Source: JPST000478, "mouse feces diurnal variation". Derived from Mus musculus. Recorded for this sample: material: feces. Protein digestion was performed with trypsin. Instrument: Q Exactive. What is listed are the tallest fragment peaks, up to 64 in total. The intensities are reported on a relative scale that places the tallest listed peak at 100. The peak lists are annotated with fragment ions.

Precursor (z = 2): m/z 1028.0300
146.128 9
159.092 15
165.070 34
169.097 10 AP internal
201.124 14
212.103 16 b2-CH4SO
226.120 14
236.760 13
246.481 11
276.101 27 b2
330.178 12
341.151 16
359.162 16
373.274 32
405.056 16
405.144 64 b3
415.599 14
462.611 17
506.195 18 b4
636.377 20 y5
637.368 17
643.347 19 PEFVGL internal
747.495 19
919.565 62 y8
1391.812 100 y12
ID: M[+15.9949]QETSAPEFVGLIFQTLK (90%)
Modified residues: oxidation on M1; Formula: C93H147N21O29S; Theoretical neutral mass: 2054.0394 Da; Error: +2.9 ppm; Explained intensity: 56%; Backbone bonds with an ion: 6 of 17; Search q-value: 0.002; From protein: Epidermal growth factor receptor kinase substrate 8-like protein 3 (Eps8l3, Q91WL0); Residues: 314-331; Protein's organism: Mus musculus; Neutral mass: 2054.045 Da; Residues whose order the peaks leave open: M1-Q2, S5-A6, P7-V10, G11-I13, F14-K18